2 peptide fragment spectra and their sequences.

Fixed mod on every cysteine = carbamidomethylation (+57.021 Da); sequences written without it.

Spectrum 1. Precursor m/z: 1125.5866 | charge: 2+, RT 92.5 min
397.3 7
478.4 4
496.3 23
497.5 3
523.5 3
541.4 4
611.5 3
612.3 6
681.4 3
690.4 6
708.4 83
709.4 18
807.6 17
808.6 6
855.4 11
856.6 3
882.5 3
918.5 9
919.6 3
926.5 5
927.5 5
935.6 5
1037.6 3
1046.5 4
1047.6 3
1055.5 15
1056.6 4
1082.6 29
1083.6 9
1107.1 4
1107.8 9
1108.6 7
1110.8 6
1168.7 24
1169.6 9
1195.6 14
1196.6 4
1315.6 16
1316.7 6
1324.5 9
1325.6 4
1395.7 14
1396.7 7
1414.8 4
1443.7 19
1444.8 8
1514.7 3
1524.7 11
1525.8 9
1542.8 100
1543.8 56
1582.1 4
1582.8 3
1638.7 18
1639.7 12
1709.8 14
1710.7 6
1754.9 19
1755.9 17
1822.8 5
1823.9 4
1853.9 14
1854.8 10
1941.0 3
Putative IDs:
1. KGIEIAGGEAEIFQVPDVSYK [confident]
Peak identities:
397.3 7 y3+
478.4 4 ?
496.3 23 y4+
497.5 3 y4+ iso1
523.5 3 ?
541.4 4 b5+
611.5 3 ?
612.3 6 b6+
681.4 3 ?
690.4 6 y6-H2O+
708.4 83 y6+
709.4 18 ?
807.6 17 y7+
808.6 6 y7+ iso1
855.4 11 b9+
856.6 3 b9+ iso1
882.5 3 ?
918.5 9 y8-NH3+ or b18-H2O++
919.6 3 ?
926.5 5 b10+
927.5 5 ?
935.6 5 y8+
1037.6 3 b11-H2O+
1046.5 4 ?
1047.6 3 ?
1055.5 15 b11+
1056.6 4 b11+ iso1
1082.6 29 y9+
1083.6 9 y9+ iso1
1107.1 4 ?
1107.8 9 ?
1108.6 7 ?
1110.8 6 ?
1168.7 24 b12+
1169.6 9 b12+ iso1
1195.6 14 y10+
1196.6 4 y10+ iso1
1315.6 16 b13+
1316.7 6 b13+ iso1
1324.5 9 y11+
1325.6 4 y11+ iso1
1395.7 14 y12+
1396.7 7 y12+ iso1
1414.8 4 ?
1443.7 19 b14+
1444.8 8 b14+ iso1
1514.7 3 ?
1524.7 11 y13+
1525.8 9 ?
1542.8 100 b15+
1543.8 56 b15+ iso1
1582.1 4 ?
1582.8 3 ?
1638.7 18 y15+
1639.7 12 y15+ iso1
1709.8 14 y16+
1710.7 6 y16+ iso1
1754.9 19 b17+
1755.9 17 b17+ iso1
1822.8 5 y17+
1823.9 4 y17+ iso1
1853.9 14 b18+
1854.8 10 b18+ iso1
1941.0 3 b19+

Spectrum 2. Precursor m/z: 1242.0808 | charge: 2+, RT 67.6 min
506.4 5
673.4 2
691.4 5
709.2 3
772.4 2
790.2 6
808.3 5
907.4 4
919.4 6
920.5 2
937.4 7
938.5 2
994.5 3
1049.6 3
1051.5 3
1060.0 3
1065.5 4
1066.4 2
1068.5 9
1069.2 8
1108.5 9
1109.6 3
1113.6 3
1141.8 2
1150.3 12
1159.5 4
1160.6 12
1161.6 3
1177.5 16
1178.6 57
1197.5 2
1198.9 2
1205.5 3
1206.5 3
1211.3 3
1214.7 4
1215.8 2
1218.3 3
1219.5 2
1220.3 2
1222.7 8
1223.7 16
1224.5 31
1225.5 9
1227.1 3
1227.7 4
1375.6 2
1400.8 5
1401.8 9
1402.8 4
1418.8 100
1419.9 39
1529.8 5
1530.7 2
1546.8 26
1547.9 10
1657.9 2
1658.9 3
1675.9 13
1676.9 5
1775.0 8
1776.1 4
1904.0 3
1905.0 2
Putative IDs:
1. SPYTMEVEKPVNGGSGNTEMVTR [confident]
Peak identities:
506.4 5 y4+
673.4 2 ?
691.4 5 b6-H2O+
709.2 3 ?
772.4 2 ?
790.2 6 ?
808.3 5 ?
907.4 4 y8+
919.4 6 b8-H2O+
920.5 2 ?
937.4 7 b8+
938.5 2 b8+ iso1
994.5 3 y9+
1049.6 3 ?
1051.5 3 y10+
1060.0 3 ?
1065.5 4 b9+
1066.4 2 b9+ iso1
1068.5 9 y20++
1069.2 8 ?
1108.5 9 y11+
1109.6 3 y11+ iso1
1113.6 3 ?
1141.8 2 ?
1150.3 12 y21++
1159.5 4 ?
1160.6 12 ?
1161.6 3 ?
1177.5 16 ?
1178.6 57 ?
1197.5 2 ?
1198.9 2 ?
1205.5 3 ?
1206.5 3 ?
1211.3 3 ?
1214.7 4 ?
1215.8 2 ?
1218.3 3 ?
1219.5 2 ?
1220.3 2 ?
1222.7 8 y12+
1223.7 16 ?
1224.5 31 ?
1225.5 9 ?
1227.1 3 ?
1227.7 4 ?
1375.6 2 ?
1400.8 5 y14-H2O+
1401.8 9 y14-NH3+
1402.8 4 y14-NH3+ iso1
1418.8 100 y14+
1419.9 39 y14+ iso1
1529.8 5 y15-NH3+
1530.7 2 y15-NH3+ iso1
1546.8 26 y15+
1547.9 10 y15+ iso1
1657.9 2 y16-H2O+
1658.9 3 y16-NH3+
1675.9 13 y16+
1676.9 5 y16+ iso1
1775.0 8 y17+
1776.1 4 y17+ iso1
1904.0 3 y18+
1905.0 2 y18+ iso1

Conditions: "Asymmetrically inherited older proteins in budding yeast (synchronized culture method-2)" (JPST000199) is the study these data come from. The analysed material came from Saccharomyces cerevisiae. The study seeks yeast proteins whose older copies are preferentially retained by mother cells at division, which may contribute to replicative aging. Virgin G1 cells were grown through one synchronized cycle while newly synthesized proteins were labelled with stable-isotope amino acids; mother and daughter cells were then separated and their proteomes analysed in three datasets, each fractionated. Proteins were digested with trypsin. What were the spectra measured on? LTQ Orbitrap. Fragments were measured at unit resolution, so match them within 0.5 m/z.